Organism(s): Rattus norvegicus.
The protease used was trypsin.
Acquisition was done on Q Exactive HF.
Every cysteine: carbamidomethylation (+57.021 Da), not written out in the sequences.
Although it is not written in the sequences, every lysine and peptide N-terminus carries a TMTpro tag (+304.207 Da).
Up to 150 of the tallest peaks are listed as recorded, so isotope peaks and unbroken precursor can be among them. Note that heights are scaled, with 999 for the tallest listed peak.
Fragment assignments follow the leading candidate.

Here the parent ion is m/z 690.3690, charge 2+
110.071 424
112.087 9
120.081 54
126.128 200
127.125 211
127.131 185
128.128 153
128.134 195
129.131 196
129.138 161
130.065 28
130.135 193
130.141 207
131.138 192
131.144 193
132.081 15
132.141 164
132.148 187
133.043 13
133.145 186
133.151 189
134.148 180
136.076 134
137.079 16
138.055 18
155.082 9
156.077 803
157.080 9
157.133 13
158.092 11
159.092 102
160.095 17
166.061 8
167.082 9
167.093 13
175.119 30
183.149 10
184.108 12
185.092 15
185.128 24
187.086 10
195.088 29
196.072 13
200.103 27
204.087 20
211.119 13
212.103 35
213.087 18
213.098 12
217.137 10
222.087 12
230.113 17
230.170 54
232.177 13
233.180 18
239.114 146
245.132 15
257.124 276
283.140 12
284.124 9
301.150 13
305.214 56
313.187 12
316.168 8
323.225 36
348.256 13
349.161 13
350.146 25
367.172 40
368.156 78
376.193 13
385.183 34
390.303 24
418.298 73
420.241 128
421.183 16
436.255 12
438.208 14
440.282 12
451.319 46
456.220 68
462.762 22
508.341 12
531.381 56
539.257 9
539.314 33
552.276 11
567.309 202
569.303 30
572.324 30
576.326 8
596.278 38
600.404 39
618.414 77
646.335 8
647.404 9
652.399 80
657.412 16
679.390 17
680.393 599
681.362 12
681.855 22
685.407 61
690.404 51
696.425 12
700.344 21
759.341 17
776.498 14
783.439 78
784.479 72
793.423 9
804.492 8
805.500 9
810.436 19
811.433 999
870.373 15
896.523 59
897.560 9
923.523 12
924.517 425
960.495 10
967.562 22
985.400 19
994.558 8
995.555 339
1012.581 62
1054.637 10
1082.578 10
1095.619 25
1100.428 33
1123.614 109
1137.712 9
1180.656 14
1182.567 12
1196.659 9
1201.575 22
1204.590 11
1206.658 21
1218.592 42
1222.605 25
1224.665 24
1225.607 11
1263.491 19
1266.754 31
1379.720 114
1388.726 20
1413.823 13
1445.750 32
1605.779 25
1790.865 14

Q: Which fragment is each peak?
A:
156.08 y1 +H
257.12 y2 +T
385.18 y3 +Q
456.22 y4 +A
569.30 y5 +L
700.34 y6 +M
960.50 y8 +FL
420.24 b1 +D
567.31 b2 +F
680.39 b3 +L
811.43 b4 +M
924.52 b5 +L
995.56 b6 +A
1123.61 b7 +Q
1224.67 b8 +T
239.11 y2-H2O
367.17 y3-H2O
368.16 y3-NH3
438.21 y4-H2O
552.28 y5-NH3
793.42 b4-H2O
1206.66 b8-H2O
539.31 a2
652.40 a3
783.44 a4
896.52 a5
967.56 a6
1095.62 a7
1196.66 a8
681.36 precursor-H2O²⁺
681.86 precursor-NH3²⁺
157.13 internal-LA-CO
185.13 internal-LA
200.10 internal-AQ
212.10 internal-QT-H2O
217.14 internal-LM-CO
230.11 internal-QT
245.13 internal-LM
283.14 internal-AQT-H2O
301.15 internal-AQT
313.19 internal-LAQ
316.17 internal-MLA
110.07 Imm-H
120.08 Imm-F
305.21 intact tag
126.13 reporter
127.13 reporter
127.13 reporter
128.13 reporter
128.13 reporter
129.13 reporter
129.14 reporter
130.14 reporter
130.14 reporter
131.14 reporter
131.14 reporter
132.14 reporter
132.15 reporter
133.15 reporter
133.15 reporter
134.15 reporter
157.08 y1 iso1

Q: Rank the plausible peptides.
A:
#1 DFLMLAQTH | 99%

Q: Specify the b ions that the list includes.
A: b1, b2, b3, b4, b5, b6, b7 and b8.

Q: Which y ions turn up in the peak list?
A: y1, y2, y3, y4, y5, y6 and y8.

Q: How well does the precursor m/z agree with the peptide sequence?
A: The calculated m/z comes out at 690.3693, for an error of -0.4 ppm.